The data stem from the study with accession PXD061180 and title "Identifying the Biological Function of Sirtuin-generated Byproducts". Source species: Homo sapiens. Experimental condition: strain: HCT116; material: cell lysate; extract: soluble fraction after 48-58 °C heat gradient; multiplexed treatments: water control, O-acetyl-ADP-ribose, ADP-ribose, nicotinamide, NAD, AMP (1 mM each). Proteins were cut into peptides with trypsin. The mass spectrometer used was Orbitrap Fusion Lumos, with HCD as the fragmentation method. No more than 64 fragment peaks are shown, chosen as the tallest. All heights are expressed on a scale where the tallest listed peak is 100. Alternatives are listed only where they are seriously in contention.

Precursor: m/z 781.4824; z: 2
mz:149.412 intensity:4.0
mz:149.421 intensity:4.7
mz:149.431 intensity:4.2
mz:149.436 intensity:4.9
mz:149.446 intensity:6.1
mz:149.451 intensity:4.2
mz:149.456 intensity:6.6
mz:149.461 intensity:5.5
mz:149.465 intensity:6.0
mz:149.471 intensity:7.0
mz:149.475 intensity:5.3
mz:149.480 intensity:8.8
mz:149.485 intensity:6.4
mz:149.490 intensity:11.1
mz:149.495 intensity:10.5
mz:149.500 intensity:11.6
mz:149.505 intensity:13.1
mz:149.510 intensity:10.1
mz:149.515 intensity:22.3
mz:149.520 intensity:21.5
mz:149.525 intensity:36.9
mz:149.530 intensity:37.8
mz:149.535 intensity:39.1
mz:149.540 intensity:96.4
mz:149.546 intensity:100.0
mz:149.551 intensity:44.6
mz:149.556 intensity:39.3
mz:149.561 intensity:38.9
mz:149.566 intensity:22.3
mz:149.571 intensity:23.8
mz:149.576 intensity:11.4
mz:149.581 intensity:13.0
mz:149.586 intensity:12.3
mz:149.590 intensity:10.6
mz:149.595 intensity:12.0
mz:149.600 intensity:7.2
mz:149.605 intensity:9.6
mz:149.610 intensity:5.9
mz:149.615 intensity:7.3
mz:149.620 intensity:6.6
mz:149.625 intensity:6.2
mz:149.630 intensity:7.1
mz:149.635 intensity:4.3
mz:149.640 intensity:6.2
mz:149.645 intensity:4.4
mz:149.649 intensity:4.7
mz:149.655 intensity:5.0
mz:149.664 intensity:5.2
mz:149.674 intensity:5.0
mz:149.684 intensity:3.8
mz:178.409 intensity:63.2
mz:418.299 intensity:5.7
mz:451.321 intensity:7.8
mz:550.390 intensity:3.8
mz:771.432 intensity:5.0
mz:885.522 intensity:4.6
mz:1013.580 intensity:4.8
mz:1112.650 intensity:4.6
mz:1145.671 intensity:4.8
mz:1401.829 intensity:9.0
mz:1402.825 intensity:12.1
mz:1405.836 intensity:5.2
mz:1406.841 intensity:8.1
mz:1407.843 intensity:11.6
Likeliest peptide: [TMTpro]-ISHELQVK[TMTpro]
Confidence: 0.90
Alternatives: none close
Mods: a TMTpro tag on the N-terminus and a TMTpro tag on K8
Mass error: +1.1 ppm
Intensity explained: 2%
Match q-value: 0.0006
Precursor neutral mass: 1560.950 Da
Fragment annotation:
451.32 → y1 +K[TMTpro]
550.39 → y2 +V
418.30 → b1 +[TMTpro]-I
771.43 → b4 +SHE